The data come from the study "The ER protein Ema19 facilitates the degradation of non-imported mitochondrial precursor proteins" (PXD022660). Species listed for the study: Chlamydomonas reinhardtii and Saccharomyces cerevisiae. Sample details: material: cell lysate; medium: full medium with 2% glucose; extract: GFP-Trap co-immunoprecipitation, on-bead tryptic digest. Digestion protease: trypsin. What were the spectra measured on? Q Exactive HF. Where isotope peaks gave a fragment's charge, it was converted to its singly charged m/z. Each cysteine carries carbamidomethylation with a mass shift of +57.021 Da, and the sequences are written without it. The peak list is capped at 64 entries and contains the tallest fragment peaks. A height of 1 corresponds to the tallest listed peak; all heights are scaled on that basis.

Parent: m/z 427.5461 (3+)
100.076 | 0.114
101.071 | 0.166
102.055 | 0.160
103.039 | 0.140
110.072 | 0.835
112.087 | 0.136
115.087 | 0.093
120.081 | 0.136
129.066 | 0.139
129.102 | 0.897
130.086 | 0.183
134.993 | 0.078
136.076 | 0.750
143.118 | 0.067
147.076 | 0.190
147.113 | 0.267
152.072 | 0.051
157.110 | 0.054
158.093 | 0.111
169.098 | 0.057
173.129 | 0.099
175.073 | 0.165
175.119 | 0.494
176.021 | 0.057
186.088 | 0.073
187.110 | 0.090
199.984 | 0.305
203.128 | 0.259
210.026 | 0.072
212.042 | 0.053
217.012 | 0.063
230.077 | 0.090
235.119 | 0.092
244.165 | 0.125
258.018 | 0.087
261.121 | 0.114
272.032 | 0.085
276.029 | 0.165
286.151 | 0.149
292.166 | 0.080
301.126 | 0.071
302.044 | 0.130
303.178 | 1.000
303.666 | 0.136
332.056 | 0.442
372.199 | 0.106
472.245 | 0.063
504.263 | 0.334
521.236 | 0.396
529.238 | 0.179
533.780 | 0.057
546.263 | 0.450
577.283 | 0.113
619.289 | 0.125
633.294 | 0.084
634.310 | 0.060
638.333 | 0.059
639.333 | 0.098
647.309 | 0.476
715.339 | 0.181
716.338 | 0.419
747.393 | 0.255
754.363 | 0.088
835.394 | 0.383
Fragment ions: 175.119 (y1); 303.178 (y2); 546.263 (y4); 647.309 (y5); 292.166 (b2); 521.236 (b4); 261.121 (b4(2+)); 157.110 (y1-H2O); 158.093 (y1-NH3); 286.151 (y2-NH3); 529.238 (y4-NH3); 101.071 (immonium Q); 112.087 (immonium R-NH3); 136.076 (immonium Y)
First choice: YKNDITQDQR
Estimated probability: 0.99
Not ruled out: none
PTMs: none | Molecular formula: C53H85N17O20 | Calculated mass: 1279.6157 Da | Precursor mass error: +0.6 ppm | Bonds covered: 6 of 9 | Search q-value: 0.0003 | Protein match: Essential nuclear protein 1 (ENP1, P38333) | Protein's organism: Saccharomyces cerevisiae